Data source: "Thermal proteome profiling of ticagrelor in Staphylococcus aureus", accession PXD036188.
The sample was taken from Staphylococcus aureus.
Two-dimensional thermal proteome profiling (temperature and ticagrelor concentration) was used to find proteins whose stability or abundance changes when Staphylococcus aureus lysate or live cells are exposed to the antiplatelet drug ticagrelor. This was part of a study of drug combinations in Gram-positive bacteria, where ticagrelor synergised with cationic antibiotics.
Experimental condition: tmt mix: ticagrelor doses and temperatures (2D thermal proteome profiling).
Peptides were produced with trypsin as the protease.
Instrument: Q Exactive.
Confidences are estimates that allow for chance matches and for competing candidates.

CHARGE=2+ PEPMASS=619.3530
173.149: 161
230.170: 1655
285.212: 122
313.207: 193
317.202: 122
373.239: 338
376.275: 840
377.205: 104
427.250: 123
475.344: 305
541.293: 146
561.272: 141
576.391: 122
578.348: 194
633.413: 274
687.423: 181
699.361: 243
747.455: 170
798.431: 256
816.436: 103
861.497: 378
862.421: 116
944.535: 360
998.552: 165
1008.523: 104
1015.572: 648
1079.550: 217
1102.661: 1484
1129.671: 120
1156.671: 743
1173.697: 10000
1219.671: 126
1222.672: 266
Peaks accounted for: 376.275 (y1 +K(tmt)); 475.344 (y2 +V); 576.391 (y3 +T); 633.413 (y4 +G); 747.455 (y5 +N); 861.497 (y6 +N); 377.205 (b1 +(tmt)-M(ox)); 862.421 (b6); 427.250 (b2-CH4SO); 541.293 (b3-CH4SO); 699.361 (b5-CH4SO); 798.431 (b6-CH4SO); 230.170 (intact tag)
Putative peptide: (tmt)-M(ox)NNGTVK(tmt)
Confidence: 90%
Lower-ranked matches: -
Molecular formula: C46[13C]8H94N12[15N]2O16S
Precursor error: +1.0 ppm
Matched intensity: 23%
Precursor neutral mass: 1236.691 Da
Residues the ladder does not order: none